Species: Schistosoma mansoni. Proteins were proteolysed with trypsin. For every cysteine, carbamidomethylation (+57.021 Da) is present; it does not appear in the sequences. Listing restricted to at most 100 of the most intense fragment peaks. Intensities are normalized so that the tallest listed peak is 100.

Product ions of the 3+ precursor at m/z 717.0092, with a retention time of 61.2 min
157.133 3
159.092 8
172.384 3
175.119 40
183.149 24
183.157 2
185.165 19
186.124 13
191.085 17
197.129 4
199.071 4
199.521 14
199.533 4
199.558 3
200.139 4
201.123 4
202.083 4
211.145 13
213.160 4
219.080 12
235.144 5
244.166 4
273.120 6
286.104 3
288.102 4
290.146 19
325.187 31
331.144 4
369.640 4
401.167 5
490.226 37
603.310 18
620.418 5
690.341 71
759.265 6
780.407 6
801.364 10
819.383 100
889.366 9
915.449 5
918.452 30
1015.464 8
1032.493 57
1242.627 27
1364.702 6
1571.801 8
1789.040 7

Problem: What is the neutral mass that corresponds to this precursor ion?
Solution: Take the m/z, subtract 1.00728, multiply what remains by 3, and you get 2148.006 Da.

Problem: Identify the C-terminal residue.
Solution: R, that is, arginine.

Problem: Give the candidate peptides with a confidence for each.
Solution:
1. SMSANSSELPINVESLAEDR (confidence 0.99)

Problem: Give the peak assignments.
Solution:
- 819.383: y7
- 690.341: y6
- 1032.493: y9
- 175.119: y1
- 490.226: y4
- 325.187: int(PIN)
- 918.452: y8
- 1242.627: y11
- 183.149: int(LP-CO)
- 290.146: y2
- 603.310: y5
- 191.085: a2
- 211.145: int(LP)
- 219.080: b2
- 889.366: b9-H2O
- 1571.801: y14
- 1015.464: y9-NH3
- 273.120: y2-NH3
- 201.123: int(SL)
- 202.083: int(NS)
- 288.102: b3-H2O

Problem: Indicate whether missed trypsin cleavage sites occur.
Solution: No missed cleavages.